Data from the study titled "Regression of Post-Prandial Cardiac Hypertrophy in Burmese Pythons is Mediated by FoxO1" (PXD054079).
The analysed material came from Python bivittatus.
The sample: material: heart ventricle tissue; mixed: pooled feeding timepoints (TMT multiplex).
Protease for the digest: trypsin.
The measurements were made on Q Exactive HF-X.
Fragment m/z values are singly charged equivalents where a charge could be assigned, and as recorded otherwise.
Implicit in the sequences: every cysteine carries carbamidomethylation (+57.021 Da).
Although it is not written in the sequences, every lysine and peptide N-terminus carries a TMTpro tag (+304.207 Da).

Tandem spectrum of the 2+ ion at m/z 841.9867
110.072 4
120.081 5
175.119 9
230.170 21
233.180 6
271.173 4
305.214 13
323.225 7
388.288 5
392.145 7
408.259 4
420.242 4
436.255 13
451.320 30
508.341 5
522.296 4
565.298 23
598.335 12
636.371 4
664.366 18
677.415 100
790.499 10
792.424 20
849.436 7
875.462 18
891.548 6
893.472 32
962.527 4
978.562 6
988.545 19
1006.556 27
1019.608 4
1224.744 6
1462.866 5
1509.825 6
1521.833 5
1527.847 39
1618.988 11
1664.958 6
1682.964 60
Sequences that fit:
- MEVQTIPEK: 99%
Mods: only the fixed ones
Mass error: +1.1 ppm
Bonds covered: 7 of 8
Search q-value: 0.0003
Protein: 28S ribosomal protein S24, mitochondrial (MRPS24, A0A9F2R8T7)
Taxon: Python bivittatus
Precursor neutral mass: 1681.959 Da
Stretches of unproven order: P7-E8
Fragment ions:
m/z 677.415: y3
m/z 1682.964: precursor
m/z 893.472: b5
m/z 451.320: y1
m/z 1006.556: b6
m/z 565.298: b2
m/z 792.424: b4
m/z 988.545: b6-H2O
m/z 875.462: b5-H2O
m/z 664.366: b3
m/z 436.255: b1
m/z 305.214: tag ion
m/z 790.499: y4
m/z 891.548: y5
m/z 978.562: a6
m/z 408.259: a1
m/z 636.371: a3
m/z 1019.608: y6